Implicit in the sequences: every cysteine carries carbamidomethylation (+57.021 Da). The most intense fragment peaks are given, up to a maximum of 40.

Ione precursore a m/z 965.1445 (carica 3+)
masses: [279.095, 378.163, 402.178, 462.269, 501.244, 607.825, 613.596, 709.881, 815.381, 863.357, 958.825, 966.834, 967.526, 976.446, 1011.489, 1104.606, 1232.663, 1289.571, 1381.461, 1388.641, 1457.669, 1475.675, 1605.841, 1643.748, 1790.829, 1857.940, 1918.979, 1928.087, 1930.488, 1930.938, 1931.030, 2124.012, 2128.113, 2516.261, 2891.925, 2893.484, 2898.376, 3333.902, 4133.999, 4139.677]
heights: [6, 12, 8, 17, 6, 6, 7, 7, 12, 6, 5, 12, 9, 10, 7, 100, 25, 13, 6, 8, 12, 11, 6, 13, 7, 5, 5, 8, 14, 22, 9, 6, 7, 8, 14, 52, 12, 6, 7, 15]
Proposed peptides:
1. YDVPSNGELWQVSWQPFLDGIFPAK, 0.90
Elemental formula: C138H193N31O38; Share of listed intensity explained: 49%; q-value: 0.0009; Source protein: Eukaryotic translation initiation factor 2A (Eif2a, Q8BJW6); Observed mass: 2892.412 Da; Stretches of unproven order: Y1-D2, P4-L9, W10-Q11, P16-I21, F22-K25
Labelled peaks: b2 (279.095); b3 (378.163); internal SWQ (402.178); y4 (462.269); internal WQVS (501.244); y11-H2O²⁺ (607.825); y12²⁺ (709.881); y10 (1104.606); y11 (1232.663); b11 (1289.571); b12 (1388.641); b13-H2O (1457.669); b13 (1475.675); b14-H2O (1643.748); y16 (1918.979); y22 (2516.261)

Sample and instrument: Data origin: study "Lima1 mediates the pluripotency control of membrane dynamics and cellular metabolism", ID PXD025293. Species of origin: Mus musculus. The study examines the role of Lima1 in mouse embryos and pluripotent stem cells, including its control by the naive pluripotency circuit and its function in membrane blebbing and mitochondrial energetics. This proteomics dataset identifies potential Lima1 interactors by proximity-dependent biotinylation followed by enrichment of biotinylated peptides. Experimental condition: treatment: proximity-dependent biotinylation of Lima1 interactors; extract: anti-biotin antibody enrichment of biotinylated peptides. Digestion was done with trypsin. The data come from timsTOF Pro. Note that fragments of known charge are reported as if singly charged.